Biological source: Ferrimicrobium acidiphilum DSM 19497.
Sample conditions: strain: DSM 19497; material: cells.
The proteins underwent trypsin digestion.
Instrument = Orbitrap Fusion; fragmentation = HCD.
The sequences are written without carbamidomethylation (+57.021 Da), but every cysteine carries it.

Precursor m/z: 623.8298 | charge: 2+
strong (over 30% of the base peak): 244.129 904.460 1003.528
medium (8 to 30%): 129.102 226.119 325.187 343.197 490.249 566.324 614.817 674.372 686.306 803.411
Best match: DKVTEALN(deam)EVK
Probability correct: 0.95
Organism: Ferrimicrobium acidiphilum
Precursor neutral mass: 1245.645 Da
Ions assigned: {"129.102": "y1-H2O", "226.119": "b2-H2O", "244.129": "b2", "325.187": "b3-H2O", "343.197": "b3", "490.249": "y4", "614.817": "precursor-H2O 2+", "674.372": "y6", "803.411": "y7", "904.460": "y8", "1003.528": "y9"}